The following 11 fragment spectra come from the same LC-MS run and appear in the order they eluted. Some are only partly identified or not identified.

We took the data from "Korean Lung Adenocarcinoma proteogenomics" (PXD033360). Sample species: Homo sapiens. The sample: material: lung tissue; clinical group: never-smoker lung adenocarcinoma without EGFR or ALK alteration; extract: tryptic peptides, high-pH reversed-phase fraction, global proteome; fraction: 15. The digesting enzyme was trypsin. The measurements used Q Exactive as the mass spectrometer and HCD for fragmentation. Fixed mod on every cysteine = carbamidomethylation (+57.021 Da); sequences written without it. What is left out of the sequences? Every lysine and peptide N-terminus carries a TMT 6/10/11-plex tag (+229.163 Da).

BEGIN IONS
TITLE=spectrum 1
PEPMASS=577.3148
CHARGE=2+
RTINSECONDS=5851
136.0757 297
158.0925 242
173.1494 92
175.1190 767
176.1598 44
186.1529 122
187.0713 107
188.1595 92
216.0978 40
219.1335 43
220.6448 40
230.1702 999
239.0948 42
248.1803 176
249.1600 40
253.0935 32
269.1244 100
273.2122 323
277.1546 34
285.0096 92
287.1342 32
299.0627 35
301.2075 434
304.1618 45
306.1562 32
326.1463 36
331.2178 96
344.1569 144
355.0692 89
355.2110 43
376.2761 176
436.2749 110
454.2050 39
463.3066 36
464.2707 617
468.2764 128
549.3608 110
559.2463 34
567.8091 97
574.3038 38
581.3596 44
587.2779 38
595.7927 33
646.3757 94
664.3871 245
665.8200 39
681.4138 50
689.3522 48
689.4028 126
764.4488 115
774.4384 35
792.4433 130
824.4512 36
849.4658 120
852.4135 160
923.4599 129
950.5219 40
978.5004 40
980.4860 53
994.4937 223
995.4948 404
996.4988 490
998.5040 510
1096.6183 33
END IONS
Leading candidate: AYLSQGER isolated at M+1, probability 99%
Explained intensity: 58%
Fragment assignments:
175.1190: y1
304.1618: y2
689.3522: y6
852.4135: y7
301.2075: b1
464.2707: b2
664.3871: b4
792.4433: b5
849.4658: b6
978.5004: b7
158.0925: y1-NH3
287.1342: y2-NH3
344.1569: y3-NH3
559.2463: y5-NH3
646.3757: b4-H2O
774.4384: b5-H2O
273.2122: a1
436.2749: a2
549.3608: a3
764.4488: a5
567.8091: p-H2O 2+
187.0713: internal-GE
216.0978: internal-SQ
249.1600: internal-YL-CO
277.1546: internal-YL
136.0757: Imm-Y
230.1702: cleaved tag

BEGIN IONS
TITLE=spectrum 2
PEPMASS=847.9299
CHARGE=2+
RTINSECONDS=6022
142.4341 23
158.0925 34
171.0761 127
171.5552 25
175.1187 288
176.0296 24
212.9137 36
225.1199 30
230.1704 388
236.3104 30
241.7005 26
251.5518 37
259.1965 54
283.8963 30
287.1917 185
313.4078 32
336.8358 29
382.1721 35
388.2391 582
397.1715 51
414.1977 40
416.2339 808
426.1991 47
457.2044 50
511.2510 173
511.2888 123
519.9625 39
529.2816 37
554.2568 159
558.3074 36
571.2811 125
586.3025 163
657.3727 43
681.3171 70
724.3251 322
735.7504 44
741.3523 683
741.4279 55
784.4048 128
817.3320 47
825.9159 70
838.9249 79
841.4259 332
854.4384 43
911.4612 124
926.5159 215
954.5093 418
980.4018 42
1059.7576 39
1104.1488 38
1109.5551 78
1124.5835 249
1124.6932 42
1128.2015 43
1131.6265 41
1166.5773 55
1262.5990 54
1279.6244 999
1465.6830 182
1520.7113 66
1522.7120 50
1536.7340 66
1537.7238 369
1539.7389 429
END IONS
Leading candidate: GEP[Oxidation]GPTGLP[Oxidation]GPP[Oxidation]GER, probability 75%; else something unlisted, probability 25%
Fragment assignments:
175.1187: y1
571.2811: y5
741.3523: y7
854.4384: y8
911.4612: y9
1109.5551: y11
1166.5773: y12
1279.6244: y13
287.1917: b1
416.2339: b2
529.2816: b3
586.3025: b4
784.4048: b6
841.4259: b7
954.5093: b8
1124.5835: b10
158.0925: y1-NH3
457.2044: y4-NH3
554.2568: y5-NH3
724.3251: y7-NH3
1262.5990: y13-NH3
259.1965: a1
388.2391: a2
558.3074: a4
926.5159: a8
838.9249: p-H2O 2+
171.0761: internal-P[Oxidation]G
397.1715: internal-EP[Oxidation]GP
426.1991: internal-P[Oxidation]GPTG
230.1704: cleaved tag

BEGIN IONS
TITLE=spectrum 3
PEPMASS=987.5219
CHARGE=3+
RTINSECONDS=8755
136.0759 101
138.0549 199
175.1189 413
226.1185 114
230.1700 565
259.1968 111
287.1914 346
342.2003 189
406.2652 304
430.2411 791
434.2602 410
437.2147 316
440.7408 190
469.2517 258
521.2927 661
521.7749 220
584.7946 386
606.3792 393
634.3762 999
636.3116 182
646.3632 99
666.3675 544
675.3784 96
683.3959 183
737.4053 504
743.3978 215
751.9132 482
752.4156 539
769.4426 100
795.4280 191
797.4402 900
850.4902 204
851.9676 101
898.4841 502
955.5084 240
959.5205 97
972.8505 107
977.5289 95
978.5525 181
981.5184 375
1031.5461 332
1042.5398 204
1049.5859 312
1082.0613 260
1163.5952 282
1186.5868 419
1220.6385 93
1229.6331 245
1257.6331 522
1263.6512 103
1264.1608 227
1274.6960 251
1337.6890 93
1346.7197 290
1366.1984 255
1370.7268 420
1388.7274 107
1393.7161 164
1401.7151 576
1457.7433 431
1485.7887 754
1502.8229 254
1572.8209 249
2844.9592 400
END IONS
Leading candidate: GFSLYTGSSGALSPGGPQAQIAPRPASR isolated at M+1, probability 99%
Explained intensity: 82%
Fragment assignments:
175.1189: y1
430.2411: y4
683.3959: y6
342.2003: y6 2+
646.3632: y12 2+
1502.8229: y15
751.9132: y15 2+
795.4280: y16 2+
851.9676: y17 2+
959.5205: y20 2+
1031.5461: y22 2+
1082.0613: y23 2+
1163.5952: y24 2+
1263.6512: y26 2+
287.1914: b1
434.2602: b2
521.2927: b3
634.3762: b4
797.4402: b5
898.4841: b6
955.5084: b7
1042.5398: b8
1186.5868: b10
1257.6331: b11
1370.7268: b12
1457.7433: b13
666.3675: y6-NH3
737.4053: y7-NH3
850.4902: y8-NH3
978.5525: y9-NH3
1049.5859: y10-NH3
1274.6960: y12-NH3
1388.7274: y14-NH3
1485.7887: y15-NH3
743.3978: y15-NH3 2+
1572.8209: y16-NH3
259.1968: a1
406.2652: a2
606.3792: a4
769.4426: a5
1229.6331: a11
981.5184: p-NH3 3+
226.1185: internal-PQ
437.2147: internal-PGGPQ
136.0759: Imm-Y
230.1700: cleaved tag
752.4156: y15 2+ M+1
1264.1608: y26 2+ M+1

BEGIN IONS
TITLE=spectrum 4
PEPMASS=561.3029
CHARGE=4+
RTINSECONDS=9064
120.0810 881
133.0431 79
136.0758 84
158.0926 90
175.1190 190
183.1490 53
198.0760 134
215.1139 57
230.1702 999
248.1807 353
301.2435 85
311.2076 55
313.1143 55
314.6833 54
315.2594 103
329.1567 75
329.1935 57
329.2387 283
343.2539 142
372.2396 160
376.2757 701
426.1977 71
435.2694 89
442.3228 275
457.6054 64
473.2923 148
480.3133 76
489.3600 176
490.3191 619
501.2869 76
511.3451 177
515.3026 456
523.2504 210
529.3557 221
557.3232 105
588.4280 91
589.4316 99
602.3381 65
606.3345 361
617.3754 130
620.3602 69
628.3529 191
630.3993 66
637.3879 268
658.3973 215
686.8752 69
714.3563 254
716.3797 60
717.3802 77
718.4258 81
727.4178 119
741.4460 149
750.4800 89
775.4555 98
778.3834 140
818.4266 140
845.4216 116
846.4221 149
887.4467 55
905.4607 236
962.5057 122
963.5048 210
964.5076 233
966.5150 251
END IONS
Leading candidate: VLSECSPLM[Oxidation]NDIFNK isolated at M+1, probability 70%; else VLSECSP[Oxidation]LMNDIFNK isolated at M+1, probability 15%; else something unlisted, probability 15%
Fragment assignments (best match):
376.2757: y1
490.3191: y2
637.3879: y3
329.2387: b1
442.3228: b2
529.3557: b3
658.3973: b4
818.4266: b5
905.4607: b6
473.2923: y2-NH3
620.3602: y3-NH3
511.3451: b3-H2O
887.4467: b6-H2O
301.2435: a1
630.3993: a4
120.0810: Imm-F
133.0431: Imm-C(cam)
230.1702: cleaved tag

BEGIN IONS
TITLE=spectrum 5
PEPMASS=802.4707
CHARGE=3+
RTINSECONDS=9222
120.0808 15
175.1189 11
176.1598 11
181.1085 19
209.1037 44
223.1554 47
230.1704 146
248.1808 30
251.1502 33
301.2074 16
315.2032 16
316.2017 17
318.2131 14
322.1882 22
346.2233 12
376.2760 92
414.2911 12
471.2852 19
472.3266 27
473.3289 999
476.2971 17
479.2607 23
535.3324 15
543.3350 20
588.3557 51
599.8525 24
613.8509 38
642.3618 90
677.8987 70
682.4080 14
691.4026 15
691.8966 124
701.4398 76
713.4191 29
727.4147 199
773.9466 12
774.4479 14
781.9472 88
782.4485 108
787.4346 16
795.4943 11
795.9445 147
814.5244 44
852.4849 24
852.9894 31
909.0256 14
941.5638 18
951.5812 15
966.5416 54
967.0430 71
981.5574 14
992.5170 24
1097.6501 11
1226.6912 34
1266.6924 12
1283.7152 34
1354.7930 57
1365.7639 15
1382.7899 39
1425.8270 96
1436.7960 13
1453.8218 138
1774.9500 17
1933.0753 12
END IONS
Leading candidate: ALERLEGVEGVAHIIDPK isolated at M+1, probability 99%
Explained intensity: 84%
Fragment assignments:
376.2760: y1
473.3289: y2
588.3557: y3
701.4398: y4
814.5244: y5
951.5812: y6
476.2971: y6 2+
301.2074: b1
414.2911: b2
543.3350: b3
941.5638: b6
471.2852: b6 2+
1097.6501: b8
1226.6912: b9
613.8509: b9 2+
1283.7152: b10
642.3618: b10 2+
1382.7899: b11
691.8966: b11 2+
1453.8218: b12
727.4147: b12 2+
795.9445: b13 2+
852.4849: b14 2+
909.0256: b15 2+
966.5416: b16 2+
682.4080: b4-NH3
795.4943: b5-NH3
981.5574: b7-NH3
1266.6924: b10-NH3
1365.7639: b11-NH3
1436.7960: b12-NH3
787.4346: b13-NH3 2+
1354.7930: a11
1425.8270: a12
181.1085: internal-AH-CO
209.1037: internal-AH
223.1554: internal-HI-CO
251.1502: internal-HI
322.1882: internal-AHI
479.2607: internal-HIID
230.1704: cleaved tag
852.9894: b14 2+ M+1
967.0430: b16 2+ M+1

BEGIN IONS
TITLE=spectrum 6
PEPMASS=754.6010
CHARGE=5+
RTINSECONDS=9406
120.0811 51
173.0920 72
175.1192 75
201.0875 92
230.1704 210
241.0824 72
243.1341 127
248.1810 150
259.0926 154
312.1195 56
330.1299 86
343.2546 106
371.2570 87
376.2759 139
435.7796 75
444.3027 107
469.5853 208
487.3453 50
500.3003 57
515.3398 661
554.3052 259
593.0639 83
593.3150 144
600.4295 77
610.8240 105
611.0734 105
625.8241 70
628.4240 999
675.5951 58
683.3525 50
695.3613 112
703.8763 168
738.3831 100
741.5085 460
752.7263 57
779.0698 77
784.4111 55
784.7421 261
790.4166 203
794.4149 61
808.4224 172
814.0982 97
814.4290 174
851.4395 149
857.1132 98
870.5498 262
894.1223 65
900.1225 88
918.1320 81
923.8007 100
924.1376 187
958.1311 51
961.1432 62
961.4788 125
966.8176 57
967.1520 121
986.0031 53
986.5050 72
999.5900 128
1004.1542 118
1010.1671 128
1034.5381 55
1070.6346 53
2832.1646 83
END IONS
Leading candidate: LTAIIEEAEEAPGARPQLQDAWRGPREPGPAGR isolated at M+1, probability 85%; else something unlisted, probability 15%
Explained intensity: 68%
Fragment assignments:
175.1192: y1
554.3052: y6
683.3525: y7
703.8763: y13 2+
469.5853: y13 3+
790.4166: y22 3+
814.0982: y23 3+
857.1132: y24 3+
900.1225: y25 3+
923.8007: y26 3+
966.8176: y27 3+
343.2546: b1
444.3027: b2
515.3398: b3
628.4240: b4
741.5085: b5
870.5498: b6
999.5900: b7
1070.6346: b8
695.3613: y13-NH3 2+
986.0031: y18-NH3 2+
487.3453: a3
600.4295: a4
173.0920: internal-TA
201.0875: internal-EA
241.0824: internal-EE-H2O
243.1341: internal-IE
259.0926: internal-EE
312.1195: internal-EEA-H2O
330.1299: internal-EEA
230.1704: cleaved tag
814.4290: y23 3+ M+1
924.1376: y26 3+ M+1
967.1520: y27 3+ M+1
986.5050: y18-NH3 2+ M+1

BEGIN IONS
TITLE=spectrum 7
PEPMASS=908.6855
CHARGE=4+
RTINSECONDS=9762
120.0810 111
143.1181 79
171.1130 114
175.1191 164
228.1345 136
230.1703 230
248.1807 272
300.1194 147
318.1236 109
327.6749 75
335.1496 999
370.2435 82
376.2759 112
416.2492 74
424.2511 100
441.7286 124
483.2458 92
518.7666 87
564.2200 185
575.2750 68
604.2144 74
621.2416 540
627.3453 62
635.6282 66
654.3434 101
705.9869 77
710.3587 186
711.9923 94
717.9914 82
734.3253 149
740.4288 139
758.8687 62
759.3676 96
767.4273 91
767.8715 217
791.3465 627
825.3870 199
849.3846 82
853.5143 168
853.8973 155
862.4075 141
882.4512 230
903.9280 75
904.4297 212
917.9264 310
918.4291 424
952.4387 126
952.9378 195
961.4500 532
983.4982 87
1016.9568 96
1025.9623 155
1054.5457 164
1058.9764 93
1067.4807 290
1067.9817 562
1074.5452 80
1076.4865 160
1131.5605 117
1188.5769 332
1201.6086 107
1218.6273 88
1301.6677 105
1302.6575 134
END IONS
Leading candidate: GHTELDTAFM[Oxidation]YSDGQSETILGGLGLGLGGGDCR isolated at M+2, probability 98%
Explained intensity: 54%
Fragment assignments:
175.1191: y1
335.1496: y2
564.2200: y5
621.2416: y6
734.3253: y7
791.3465: y8
904.4297: y9
961.4500: y10
1074.5452: y11
1131.5605: y12
1188.5769: y13
1301.6677: y14
424.2511: b2
654.3434: b4
327.6749: b4 2+
767.4273: b5
882.4512: b6
441.7286: b6 2+
983.4982: b7
1054.5457: b8
1201.6086: b9
318.1236: y2-NH3
604.2144: y6-NH3
483.2458: b7-H2O 2+
518.7666: b8-H2O 2+
903.9280: p-NH3 4+
143.1181: internal-LG-CO
171.1130: internal-LG
228.1345: internal-LGG
120.0810: Imm-F
230.1703: cleaved tag

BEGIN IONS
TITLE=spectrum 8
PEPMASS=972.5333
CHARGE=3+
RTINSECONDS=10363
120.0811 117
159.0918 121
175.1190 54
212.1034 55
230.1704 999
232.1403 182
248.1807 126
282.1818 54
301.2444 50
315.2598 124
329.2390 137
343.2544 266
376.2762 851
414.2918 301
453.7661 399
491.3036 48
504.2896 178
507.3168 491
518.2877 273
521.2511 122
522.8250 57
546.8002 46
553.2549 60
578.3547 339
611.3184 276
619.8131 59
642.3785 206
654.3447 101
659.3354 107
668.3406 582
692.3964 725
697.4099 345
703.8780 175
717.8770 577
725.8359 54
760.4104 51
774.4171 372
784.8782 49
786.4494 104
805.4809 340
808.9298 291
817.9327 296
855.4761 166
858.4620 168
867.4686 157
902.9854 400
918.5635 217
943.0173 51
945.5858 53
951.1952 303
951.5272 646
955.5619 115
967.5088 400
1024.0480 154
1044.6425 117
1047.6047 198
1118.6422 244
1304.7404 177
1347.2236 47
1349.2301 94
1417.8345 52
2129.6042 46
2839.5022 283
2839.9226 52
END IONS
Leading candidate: LAPAN[Deamidated]GM[Oxidation]PTGENVISVAELINAMK, probability 70%; else LAPANGM[Oxidation]PTGENVISVAELINAMK isolated at M+1, probability 15%; else something unlisted, probability 15%
Fragment assignments (best match):
376.2762: y1
507.3168: y2
578.3547: y3
692.3964: y4
805.4809: y5
918.5635: y6
1047.6047: y7
1118.6422: y8
1304.7404: y10
1417.8345: y11
343.2544: b1
414.2918: b2
697.4099: b5
315.2598: a1
951.1952: p-CH4SO 3+
230.1704: cleaved tag
951.5272: p-CH4SO 3+ M+1

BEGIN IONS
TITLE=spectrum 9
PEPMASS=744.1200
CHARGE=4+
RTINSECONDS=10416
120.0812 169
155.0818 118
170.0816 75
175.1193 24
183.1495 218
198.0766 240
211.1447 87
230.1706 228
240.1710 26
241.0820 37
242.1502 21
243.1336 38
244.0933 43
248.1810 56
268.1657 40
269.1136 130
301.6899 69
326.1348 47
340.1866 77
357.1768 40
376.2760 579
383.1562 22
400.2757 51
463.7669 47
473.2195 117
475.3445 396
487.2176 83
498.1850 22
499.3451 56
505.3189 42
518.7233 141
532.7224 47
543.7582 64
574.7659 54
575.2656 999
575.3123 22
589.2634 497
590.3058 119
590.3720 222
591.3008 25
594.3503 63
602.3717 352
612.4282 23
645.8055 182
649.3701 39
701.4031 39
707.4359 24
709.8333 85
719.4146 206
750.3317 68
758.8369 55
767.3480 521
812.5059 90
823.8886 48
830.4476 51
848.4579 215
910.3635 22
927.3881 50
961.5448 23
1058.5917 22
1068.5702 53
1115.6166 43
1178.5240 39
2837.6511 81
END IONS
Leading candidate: ASSDCCM[Oxidation]ALLQDIFGPLEEDVK isolated at M+1, probability 98%
Explained intensity: 31%
Fragment assignments:
376.2760: y1
475.3445: y2
590.3720: y3
719.4146: y4
848.4579: y5
961.5448: y6
1058.5917: y7
1115.6166: y8
750.3317: b5
910.3635: b6
701.4031: y4-H2O
830.4476: y5-H2O
268.1657: internal-GPL
340.1866: internal-PLE
357.1768: internal-LQD
120.0812: Imm-F
230.1706: cleaved tag

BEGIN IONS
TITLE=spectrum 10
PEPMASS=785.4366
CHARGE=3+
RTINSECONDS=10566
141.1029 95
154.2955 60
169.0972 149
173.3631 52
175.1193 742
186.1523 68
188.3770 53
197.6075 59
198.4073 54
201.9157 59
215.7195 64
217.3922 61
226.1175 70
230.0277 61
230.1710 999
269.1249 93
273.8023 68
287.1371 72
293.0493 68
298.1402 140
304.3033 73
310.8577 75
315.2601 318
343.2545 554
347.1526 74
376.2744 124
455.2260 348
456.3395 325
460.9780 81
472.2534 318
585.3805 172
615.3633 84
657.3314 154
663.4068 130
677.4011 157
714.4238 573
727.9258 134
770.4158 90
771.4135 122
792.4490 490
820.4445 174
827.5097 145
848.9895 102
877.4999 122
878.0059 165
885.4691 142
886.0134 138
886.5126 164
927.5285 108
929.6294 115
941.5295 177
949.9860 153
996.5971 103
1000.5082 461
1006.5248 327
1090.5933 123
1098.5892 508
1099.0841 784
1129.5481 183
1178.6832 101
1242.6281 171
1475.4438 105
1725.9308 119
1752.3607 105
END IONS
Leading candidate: LLEELQRLETELGQPAER isolated at M+1, probability 99%
Explained intensity: 63%
Fragment assignments:
175.1193: y1
472.2534: y4
657.3314: y6
770.4158: y7
1000.5082: y9
1129.5481: y10
1242.6281: y11
820.4445: y14 2+
343.2545: b1
456.3395: b2
585.3805: b3
714.4238: b4
827.5097: b5
677.4011: b9 2+
727.9258: b10 2+
792.4490: b11 2+
848.9895: b12 2+
877.4999: b13 2+
941.5295: b14 2+
287.1371: y2-NH3
455.2260: y4-NH3
315.2601: a1
141.1029: internal-PA-CO
169.0972: internal-PA
226.1175: internal-QP
298.1402: internal-PAE
230.1710: cleaved tag
771.4135: y7 M+1
878.0059: b13 2+ M+1

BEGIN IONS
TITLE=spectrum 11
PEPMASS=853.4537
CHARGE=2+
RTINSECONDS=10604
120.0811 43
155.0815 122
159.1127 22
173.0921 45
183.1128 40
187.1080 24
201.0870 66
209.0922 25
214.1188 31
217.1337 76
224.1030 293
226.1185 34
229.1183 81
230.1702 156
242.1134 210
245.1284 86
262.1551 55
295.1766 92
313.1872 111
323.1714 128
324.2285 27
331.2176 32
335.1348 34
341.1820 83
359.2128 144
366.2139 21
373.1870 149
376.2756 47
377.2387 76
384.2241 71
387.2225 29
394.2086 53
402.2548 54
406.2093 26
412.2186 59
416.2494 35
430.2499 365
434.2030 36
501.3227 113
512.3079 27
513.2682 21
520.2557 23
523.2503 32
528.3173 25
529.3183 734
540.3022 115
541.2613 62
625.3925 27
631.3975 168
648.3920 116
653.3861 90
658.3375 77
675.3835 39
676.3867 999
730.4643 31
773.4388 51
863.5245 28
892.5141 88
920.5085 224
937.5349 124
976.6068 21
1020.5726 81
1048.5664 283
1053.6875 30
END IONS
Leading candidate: EAVFPFQPGSVAEV, probability 99%
Explained intensity: 74%
Fragment assignments:
658.3375: y7
359.2128: b1
430.2499: b2
529.3183: b3
676.3867: b4
773.4388: b5
920.5085: b6
1048.5664: b7
229.1183: y2-H2O
331.2176: a1
402.2548: a2
501.3227: a3
648.3920: a4
892.5141: a6
1020.5726: a7
155.0815: internal-PG
159.1127: internal-SV-CO
173.0921: internal-AE-CO
187.1080: internal-SV
201.0870: internal-AE
217.1337: internal-FP-CO
224.1030: internal-PGS-H2O
226.1185: internal-QP
242.1134: internal-PGS
245.1284: internal-FP
341.1820: internal-PGSV
373.1870: internal-PFQ
412.2186: internal-PGSVA
520.2557: internal-FPFQ
541.2613: internal-PGSVAE
120.0811: Imm-F
230.1702: cleaved tag